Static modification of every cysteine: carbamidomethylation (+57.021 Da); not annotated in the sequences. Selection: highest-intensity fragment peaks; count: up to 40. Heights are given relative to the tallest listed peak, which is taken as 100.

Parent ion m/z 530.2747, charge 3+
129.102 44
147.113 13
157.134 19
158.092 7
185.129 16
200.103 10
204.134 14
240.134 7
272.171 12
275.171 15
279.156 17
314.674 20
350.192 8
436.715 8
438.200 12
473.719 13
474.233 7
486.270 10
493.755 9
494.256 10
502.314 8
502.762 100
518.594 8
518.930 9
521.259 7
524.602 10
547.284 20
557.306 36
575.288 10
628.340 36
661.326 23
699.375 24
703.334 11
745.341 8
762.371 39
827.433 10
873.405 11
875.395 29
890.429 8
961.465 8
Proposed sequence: KSAAQAAAQTNSNAAGK 99%
PTMs: none; Share of listed intensity explained: 57%; Species: Homo sapiens; Neutral mass: 1587.802 Da
Ion assignments: 129.102 y1-H2O; 762.371 y8; 557.306 b6; 628.340 b7; 699.375 b8; 661.326 y7; 314.674 b7 2+; 547.284 y6; 279.156 b6 2+; 275.171 y3; 204.134 y2; 147.113 y1; 873.405 y9-NH3; 486.270 b5; 200.103 int. AQ; 827.433 b9; 524.602 p-NH3 3+; 436.715 y9-H2O 2+; 350.192 b8 2+; 745.341 y8-NH3; 961.465 y10; 890.429 y9

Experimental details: The sample originates from Homo sapiens. The sample: material: glioblastoma cell line cells. Dissociation method: HCD.